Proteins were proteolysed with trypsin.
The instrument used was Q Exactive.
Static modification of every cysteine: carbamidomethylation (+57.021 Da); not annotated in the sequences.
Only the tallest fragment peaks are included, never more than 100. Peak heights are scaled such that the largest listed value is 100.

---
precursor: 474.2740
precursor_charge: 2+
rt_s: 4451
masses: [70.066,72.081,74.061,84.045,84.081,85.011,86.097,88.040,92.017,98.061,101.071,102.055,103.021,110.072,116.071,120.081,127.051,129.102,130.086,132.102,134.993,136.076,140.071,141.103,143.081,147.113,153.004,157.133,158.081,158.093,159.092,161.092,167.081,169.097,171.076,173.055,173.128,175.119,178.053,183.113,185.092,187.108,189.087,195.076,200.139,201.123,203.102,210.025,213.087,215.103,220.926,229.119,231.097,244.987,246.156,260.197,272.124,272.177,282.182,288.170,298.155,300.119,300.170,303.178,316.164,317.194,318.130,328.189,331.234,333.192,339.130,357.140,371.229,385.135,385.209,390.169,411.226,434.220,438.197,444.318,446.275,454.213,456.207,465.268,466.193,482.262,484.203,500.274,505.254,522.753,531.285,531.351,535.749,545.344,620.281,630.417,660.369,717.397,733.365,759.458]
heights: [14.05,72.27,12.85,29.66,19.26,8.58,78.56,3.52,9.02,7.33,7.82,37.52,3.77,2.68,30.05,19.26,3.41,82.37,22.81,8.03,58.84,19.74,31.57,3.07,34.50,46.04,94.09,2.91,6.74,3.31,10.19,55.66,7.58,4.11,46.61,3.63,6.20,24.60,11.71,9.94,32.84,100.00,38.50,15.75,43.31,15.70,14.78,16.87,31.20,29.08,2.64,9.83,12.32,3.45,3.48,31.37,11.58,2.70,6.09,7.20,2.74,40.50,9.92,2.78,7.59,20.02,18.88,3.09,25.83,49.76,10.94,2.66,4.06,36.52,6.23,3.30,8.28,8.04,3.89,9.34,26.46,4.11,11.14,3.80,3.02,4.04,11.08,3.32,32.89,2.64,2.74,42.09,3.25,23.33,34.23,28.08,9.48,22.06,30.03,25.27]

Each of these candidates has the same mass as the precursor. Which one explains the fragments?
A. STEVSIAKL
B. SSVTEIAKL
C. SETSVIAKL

Candidate A: STEVSIAKL.

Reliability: near certain
Identified fragments: 86.10: L/I immonium, 72.08: V immonium, 161.09: a2+, 171.08: b2-H2O+, 531.35: y5+, 300.12: b3-H2O+, 189.09: b2+, 102.06: E immonium, 260.20: y2+, 84.05: E-H2O immonium, 630.42: y6+, 331.23: y3+, 759.46: y7+, 84.08: K-NH3 immonium, 318.13: b3+, 74.06: T immonium, 444.32: y4+, 132.10: y1+, 371.23: y7-H2O++, 465.27: p-H2O++